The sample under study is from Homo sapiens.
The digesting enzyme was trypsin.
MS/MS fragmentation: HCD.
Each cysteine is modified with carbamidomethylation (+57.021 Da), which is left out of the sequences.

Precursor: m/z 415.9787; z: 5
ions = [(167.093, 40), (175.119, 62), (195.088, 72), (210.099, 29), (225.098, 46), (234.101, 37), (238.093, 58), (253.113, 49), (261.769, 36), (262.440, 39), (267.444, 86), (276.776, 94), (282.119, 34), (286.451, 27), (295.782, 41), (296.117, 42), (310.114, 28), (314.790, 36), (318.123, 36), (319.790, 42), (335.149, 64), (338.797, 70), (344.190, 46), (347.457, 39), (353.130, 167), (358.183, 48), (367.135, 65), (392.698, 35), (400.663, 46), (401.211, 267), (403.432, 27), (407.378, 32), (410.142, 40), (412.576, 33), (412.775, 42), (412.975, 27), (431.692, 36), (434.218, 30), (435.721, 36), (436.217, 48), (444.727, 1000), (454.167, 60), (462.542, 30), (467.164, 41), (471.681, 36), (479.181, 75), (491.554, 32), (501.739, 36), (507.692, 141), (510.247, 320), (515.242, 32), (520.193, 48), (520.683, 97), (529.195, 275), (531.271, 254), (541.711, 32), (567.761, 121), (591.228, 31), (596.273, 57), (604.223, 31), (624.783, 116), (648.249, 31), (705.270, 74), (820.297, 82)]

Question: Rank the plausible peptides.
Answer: (carb)-GHDGGHSHGGDMSNRPVCR, high, 99%

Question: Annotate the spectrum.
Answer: 167.093: GH-CO internal; 175.119: y1; 195.088: GH internal; 210.099: a2; 225.098: HS internal; 238.093: b2; 276.776: b8+++; 282.119: GHS internal; 295.782: b9+++; 296.117: b9+++ iso1; 310.114: HDG internal; 314.790: b10+++; 318.123: y2-NH3; 335.149: y2; 344.190: y5++; 353.130: b11+++; 358.183: SNR internal; 367.135: HDGG internal; 392.698: y6-NH3++; 401.211: y6++; 410.142: b4; 412.576: precursor-NH3^5; 412.775: precursor-NH3^5 iso1; 412.975: precursor-NH3^5 iso2; 434.218: y3; 435.721: y7-H2O++; 436.217: y7-NH3++; 444.727: y7++; 462.542: y12+++; 467.164: b5; 471.681: b10++; 491.554: y13+++; 501.739: y8-NH3++; 510.247: y8++; 520.193: b11-H2O++; 529.195: b11++; 531.271: y4; 567.761: y9++; 596.273: y10++; 604.223: b6; 624.783: y11++

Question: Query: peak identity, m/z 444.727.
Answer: m/z 444.727 is due to y7++, that is, the last 7 residues (SNRPVCR), charge 2+.

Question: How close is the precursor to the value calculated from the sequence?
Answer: Computed m/z 415.9784, giving +0.6 ppm error.

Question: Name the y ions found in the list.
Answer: y1, y2, y3, y4, y5, y6, y7, y8, y9, y10, y11, y12 and y13.

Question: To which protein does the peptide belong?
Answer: Serine/threonine-protein phosphatase 1 regulatory subunit 10 (PPP1R10, Q96QC0), residues 895 to 913.